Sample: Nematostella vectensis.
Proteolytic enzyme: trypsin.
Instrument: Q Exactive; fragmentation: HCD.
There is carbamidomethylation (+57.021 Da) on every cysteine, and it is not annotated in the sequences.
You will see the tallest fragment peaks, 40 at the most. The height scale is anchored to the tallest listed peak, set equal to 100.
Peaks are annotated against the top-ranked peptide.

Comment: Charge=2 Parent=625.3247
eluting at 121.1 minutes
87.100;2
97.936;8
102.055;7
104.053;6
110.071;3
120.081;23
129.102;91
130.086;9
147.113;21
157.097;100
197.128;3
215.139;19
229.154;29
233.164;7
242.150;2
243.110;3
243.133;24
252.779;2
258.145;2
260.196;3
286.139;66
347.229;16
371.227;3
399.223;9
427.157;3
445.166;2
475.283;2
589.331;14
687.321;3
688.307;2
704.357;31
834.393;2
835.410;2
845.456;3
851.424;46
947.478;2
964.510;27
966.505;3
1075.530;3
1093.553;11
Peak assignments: {"147.11": "y1", "260.20": "y2", "347.23": "y3", "475.28": "y4", "589.33": "y5", "704.36": "y6", "851.42": "y7", "964.51": "y8", "1093.55": "y9", "157.10": "b1", "286.14": "b2", "399.22": "b3", "130.09": "y1-NH3", "834.39": "y7-NH3", "947.48": "y8-NH3", "129.10": "a1", "258.15": "a2", "371.23": "a3", "215.14": "int EL-CO", "243.11": "int NQ", "243.13": "int EL", "445.17": "int DNQS", "102.06": "E immonium", "120.08": "F immonium"}
Candidate peptides: {"(carb)-LELFDNQSIK": "85%"}
Modifications: carbamylation on the N-terminus
Chemical formula: C55H88N14O19
Precursor mass error: -0.1 ppm
Backbone bonds with an ion: 9 of 9
Protein match: Vitellogenin (NEMVEDRAFT_v1g205229, A7S177)
Location: 1327-1336
Organism: Nematostella vectensis
Order not shown by the fragments: none